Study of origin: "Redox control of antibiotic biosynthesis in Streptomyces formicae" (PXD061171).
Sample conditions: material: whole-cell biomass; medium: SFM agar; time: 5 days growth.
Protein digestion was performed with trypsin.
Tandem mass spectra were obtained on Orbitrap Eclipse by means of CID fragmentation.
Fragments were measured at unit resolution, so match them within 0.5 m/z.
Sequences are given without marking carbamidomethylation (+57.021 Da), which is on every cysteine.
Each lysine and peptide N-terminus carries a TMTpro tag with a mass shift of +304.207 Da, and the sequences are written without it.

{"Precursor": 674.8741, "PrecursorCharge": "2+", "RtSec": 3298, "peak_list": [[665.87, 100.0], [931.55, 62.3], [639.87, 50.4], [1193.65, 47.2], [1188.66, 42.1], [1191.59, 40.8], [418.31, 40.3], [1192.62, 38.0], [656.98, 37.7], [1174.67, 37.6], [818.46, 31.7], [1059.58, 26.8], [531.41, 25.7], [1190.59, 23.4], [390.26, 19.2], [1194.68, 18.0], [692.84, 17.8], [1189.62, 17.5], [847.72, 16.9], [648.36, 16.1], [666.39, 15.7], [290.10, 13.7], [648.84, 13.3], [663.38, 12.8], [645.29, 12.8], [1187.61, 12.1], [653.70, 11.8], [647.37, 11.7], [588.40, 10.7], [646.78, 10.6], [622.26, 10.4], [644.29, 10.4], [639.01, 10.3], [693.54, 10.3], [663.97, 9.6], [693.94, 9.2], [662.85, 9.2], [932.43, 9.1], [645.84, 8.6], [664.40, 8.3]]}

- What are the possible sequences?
  IIGPSSAEDR, probability 99%

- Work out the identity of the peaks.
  {"y2": 290.10, "a1": 390.26, "b1": 418.31, "b2": 531.41, "b3": 588.40, "y6-NH3": 647.37, "precursor-H2O++": 665.87, "y8": 818.46, "y9": 931.55, "y9 iso1": 932.43, "b8": 1059.58, "b9": 1174.67}

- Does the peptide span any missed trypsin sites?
  The peptide contains none.